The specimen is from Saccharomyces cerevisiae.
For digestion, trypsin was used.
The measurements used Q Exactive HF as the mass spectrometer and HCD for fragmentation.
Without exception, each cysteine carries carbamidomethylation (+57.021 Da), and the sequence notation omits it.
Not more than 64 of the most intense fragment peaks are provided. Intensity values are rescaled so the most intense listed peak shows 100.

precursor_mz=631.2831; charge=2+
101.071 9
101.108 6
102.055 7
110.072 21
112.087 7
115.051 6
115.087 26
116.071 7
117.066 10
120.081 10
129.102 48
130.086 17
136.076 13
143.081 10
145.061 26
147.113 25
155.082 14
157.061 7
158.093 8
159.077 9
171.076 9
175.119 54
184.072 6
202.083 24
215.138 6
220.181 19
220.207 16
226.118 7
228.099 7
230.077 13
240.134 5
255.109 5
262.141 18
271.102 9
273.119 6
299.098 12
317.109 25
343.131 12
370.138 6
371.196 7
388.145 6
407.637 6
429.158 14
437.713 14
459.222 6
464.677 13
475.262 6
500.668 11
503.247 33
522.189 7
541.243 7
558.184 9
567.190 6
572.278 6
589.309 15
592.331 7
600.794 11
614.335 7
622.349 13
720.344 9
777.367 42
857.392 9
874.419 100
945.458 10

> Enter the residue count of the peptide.
Residue count: 13.

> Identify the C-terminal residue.
Arginine, i.e. R.

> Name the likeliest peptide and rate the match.
1) SGGDAPGMNSNVR, probability 99%

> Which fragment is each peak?
imm R-NH3 at 112.09, GG internal at 115.05, a2 at 117.07, b2 at 145.06, PG internal at 155.08, y1-NH3 at 158.09, y1 at 175.12, b3-H2O at 184.07, b3 at 202.08, APG internal at 226.12, GGD internal at 230.08, b4-H2O at 299.10, b4 at 317.11, b5-H2O at 370.14, b5 at 388.15, y8^2 at 437.71, y4 at 475.26, y5-NH3 at 572.28, y5 at 589.31, y6 at 720.34, y7 at 777.37, y8-NH3 at 857.39, y8 at 874.42, y9 at 945.46